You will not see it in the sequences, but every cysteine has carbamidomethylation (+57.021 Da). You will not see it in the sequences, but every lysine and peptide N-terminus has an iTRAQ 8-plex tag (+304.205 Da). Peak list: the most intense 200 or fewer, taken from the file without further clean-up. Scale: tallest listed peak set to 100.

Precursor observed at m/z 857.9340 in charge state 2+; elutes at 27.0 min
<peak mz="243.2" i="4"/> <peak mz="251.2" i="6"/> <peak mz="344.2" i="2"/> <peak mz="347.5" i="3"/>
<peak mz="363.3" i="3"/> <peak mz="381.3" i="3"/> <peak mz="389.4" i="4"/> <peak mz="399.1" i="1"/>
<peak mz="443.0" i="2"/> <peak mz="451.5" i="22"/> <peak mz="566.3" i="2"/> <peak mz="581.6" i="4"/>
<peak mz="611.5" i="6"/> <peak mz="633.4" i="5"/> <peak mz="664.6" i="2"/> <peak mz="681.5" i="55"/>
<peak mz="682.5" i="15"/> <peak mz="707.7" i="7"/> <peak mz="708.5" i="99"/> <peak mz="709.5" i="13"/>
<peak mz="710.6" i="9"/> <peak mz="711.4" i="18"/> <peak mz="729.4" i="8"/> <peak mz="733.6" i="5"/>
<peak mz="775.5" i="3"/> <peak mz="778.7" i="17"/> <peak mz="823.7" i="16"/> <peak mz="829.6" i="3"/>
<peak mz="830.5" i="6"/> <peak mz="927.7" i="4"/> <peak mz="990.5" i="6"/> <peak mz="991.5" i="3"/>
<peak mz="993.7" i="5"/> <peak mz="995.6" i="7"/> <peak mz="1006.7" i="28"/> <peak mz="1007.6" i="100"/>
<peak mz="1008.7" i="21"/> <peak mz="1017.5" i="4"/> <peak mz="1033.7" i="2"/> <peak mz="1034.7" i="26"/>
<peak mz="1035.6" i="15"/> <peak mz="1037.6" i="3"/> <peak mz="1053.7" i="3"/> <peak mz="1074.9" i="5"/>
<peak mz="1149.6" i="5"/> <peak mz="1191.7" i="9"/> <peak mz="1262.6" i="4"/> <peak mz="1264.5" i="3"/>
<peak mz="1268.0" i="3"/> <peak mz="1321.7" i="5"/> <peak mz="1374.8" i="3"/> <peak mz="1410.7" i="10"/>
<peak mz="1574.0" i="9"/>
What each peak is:
451.5 → y1
611.5 → y2
708.5 → y3
823.7 → y4
1034.7 → y6
1149.6 → y7
681.5 → b3
778.7 → b4
1007.6 → b6
664.6 → b3-NH3
990.5 → b6-NH3
682.5 → b3 13C
709.5 → y3 13C
991.5 → b6-NH3 13C
1008.7 → b6 13C
1035.6 → y6 13C
Rank 1: FNDPNDPCK (confidence 0.99)
PTMs: only the fixed ones | Molecular formula: C60[13C]14H115N19[15N]2O23S | Theoretical neutral mass: 1713.8606 Da | From protein: ATP-dependent RNA helicase SUPV3L1, mitochondrial (Supv3l1, Q5EBA1) | Residues: 411-419 | Measured neutral mass: 1713.853 Da | Residues the ladder does not order: F1-N2

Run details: This one is from Rattus rattus. Protease for the digest: trypsin. Instrument: LTQ Orbitrap Velos (fragmentation by CID). Fragment masses are of low resolution, good to about 0.5 m/z.